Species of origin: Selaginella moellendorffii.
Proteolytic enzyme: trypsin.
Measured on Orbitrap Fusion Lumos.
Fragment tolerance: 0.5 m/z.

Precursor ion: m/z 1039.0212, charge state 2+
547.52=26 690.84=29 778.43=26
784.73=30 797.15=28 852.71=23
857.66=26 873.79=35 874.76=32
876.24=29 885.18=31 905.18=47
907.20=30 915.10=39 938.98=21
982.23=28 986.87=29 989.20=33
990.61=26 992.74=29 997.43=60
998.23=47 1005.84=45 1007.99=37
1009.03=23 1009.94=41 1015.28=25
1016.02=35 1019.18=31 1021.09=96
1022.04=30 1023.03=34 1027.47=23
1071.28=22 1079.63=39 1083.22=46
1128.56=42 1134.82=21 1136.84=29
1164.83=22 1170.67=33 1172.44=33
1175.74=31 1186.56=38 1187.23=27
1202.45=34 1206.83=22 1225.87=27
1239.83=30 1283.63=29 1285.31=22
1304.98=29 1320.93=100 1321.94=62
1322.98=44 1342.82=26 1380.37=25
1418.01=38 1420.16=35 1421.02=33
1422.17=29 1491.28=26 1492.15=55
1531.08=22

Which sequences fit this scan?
{"DLDNEAVDAEMTLILSTVK": 0.99}

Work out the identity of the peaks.
547.52: y5
1005.84: y9
1134.82: y10
1304.98: b12
1320.93: y12
1321.94: y12 isotope
1418.01: b13
1420.16: y13
1421.02: y13 isotope
1491.28: y14
1531.08: b14

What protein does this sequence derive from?
Valine--tRNA ligase, mitochondrial (SELMODRAFT_148024, D8RL11), residues 793 to 811 (shared; other genes: 1).

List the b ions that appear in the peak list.
b12, b13 and b14.

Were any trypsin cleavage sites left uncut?
None were missed.